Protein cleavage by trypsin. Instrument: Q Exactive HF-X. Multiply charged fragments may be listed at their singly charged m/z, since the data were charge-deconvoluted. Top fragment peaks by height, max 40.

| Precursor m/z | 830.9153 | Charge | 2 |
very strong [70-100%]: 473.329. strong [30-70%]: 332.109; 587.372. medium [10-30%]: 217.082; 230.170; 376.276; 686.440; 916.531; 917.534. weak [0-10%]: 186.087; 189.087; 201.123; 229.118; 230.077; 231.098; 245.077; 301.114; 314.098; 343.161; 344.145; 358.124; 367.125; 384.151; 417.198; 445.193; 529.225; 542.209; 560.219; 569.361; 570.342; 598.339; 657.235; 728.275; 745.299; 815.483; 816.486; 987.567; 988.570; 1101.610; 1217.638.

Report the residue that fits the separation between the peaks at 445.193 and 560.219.
Gap of 115.026 observed, consistent with residue mass 115.027 for aspartate (D).

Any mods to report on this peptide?
Yes. Mods: a TMT 6/10/11-plex tag on K13.

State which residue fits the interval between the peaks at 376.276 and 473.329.
For a gap of 97.053, the match is proline (P), with residue mass 97.053.

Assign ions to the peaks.
473.33: y2 | 332.11: b3 | 587.37: y3 | 376.28: y1 | 686.44: y4 | 217.08: b2 | 230.17: intact tag | 916.53: y6 | 189.09: a2 | 201.12: internal DL-28 | 229.12: internal DL | 815.48: y5 | 314.10: b3-18 | 560.22: b5 | 344.15: internal DLD | 1101.61: y8 | 301.11: internal DNA | 657.24: b6-17 | 745.30: b7 | 542.21: b5-18 | 230.08: internal DN | 570.34: y3-17 | 987.57: y7 | 569.36: y3-18 | 445.19: b4 | 343.16: internal LDN | 245.08: internal ED | 417.20: a4 | 186.09: internal NA | 231.10: internal TE | 728.28: b7-17

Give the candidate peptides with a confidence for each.
SEDLDNATEVNPK(tmt)
Match confidence: high

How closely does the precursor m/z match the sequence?
Calc. m/z 830.9150, error +0.4 ppm.

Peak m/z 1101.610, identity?
The signal at m/z 1101.610 is annotated y8: the last 8 residues (NATEVNPK), charge 1+.